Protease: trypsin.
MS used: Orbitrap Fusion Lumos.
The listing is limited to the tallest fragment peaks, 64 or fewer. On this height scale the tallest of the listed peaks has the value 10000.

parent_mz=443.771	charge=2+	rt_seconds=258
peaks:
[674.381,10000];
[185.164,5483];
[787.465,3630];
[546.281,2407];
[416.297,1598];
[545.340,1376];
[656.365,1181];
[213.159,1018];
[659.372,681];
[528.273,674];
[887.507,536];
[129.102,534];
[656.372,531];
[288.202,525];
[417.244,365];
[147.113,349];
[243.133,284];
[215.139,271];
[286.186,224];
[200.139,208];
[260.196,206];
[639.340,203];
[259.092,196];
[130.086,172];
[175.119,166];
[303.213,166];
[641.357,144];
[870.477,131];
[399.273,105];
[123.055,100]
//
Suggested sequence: VLEELRK
Estimated probability: 60%
Next best: VIEELRK, 35%
These differ only by I and L, which have the same mass.
Measured neutral mass: 885.527 Da
Ions assigned (first sequence):
674.381 → y5
185.164 → a2
787.465 → y6
416.297 → y3
545.340 → y4
213.159 → b2
528.273 → int EELR
129.102 → y1-H2O
656.372 → y5-H2O
147.113 → y1
243.133 → int LE
215.139 → int LE-CO
286.186 → y2-NH3
259.092 → int EE
130.086 → y1-NH3
303.213 → y2
399.273 → y3-NH3